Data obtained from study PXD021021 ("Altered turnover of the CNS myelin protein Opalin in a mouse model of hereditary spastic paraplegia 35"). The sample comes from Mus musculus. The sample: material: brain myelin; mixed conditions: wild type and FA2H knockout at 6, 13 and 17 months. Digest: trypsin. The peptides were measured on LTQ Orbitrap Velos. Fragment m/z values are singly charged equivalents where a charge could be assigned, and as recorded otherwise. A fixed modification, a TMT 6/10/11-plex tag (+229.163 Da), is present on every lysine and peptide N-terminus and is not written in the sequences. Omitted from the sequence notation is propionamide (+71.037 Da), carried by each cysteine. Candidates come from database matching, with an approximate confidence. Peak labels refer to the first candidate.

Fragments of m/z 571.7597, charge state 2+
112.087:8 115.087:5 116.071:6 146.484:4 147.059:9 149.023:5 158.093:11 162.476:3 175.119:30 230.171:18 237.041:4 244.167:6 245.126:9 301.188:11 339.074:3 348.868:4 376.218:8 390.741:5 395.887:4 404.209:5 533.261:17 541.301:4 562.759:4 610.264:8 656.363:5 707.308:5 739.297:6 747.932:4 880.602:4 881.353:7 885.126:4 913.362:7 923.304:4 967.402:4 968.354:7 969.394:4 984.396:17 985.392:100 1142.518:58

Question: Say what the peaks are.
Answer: y1 +R (175.119) | y5 (610.264) | y6 +E (739.297) | b2 +CE (533.261) | b3 +C (707.308) | y1-NH3 (158.093) | y2-NH3 (245.126) | a1 (376.218) | precursor-H2O++ (562.759) | precursor (1142.518) | R-NH3 immonium (112.087) | whole tag (230.171)

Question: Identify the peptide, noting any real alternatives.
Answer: CECSSSR (almost certain, 98%)

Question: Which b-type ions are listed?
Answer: b2 and b3.

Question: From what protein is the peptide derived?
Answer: Integrin alpha-V (Itgav, P43406), residues 89 to 95.

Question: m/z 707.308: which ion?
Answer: That peak, m/z 707.308, is b3: the first 3 residues (CEC), charge 1+.